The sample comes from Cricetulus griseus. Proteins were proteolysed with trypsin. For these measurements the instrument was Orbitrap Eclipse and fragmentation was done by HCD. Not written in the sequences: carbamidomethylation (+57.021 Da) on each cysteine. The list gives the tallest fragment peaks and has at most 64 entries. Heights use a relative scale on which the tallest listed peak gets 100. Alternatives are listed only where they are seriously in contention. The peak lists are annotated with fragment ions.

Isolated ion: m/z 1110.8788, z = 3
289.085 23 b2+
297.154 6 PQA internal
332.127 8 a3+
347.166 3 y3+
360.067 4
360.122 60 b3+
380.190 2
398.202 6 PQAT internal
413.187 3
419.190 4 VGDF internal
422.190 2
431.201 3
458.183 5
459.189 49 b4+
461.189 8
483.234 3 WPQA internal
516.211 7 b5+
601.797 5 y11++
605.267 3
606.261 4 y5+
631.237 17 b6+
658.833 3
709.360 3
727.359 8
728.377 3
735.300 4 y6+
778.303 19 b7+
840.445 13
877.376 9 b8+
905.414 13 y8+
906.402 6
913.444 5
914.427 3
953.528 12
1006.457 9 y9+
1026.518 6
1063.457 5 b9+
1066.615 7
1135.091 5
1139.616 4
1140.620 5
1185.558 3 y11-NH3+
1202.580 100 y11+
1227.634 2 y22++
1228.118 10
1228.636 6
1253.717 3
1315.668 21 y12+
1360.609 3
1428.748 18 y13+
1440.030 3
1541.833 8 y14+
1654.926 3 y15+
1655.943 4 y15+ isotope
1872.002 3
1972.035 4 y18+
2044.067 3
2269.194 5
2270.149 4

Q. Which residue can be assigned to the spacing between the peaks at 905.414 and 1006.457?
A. Gap of 101.043 observed, consistent with residue mass 101.048 for threonine (T).

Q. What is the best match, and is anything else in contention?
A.
1) (+42.01)-MDAVGDFVWPQATSELILLPVTGLECVGDR (almost certain)

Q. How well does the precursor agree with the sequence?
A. That is an error of -5.0 ppm, since the calculated m/z is 1110.8843.

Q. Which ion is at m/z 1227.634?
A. At m/z 1227.634 the ion is y22++, which denotes the last 22 residues (WPQATSELILLPVTGLECVGDR), charge 2+.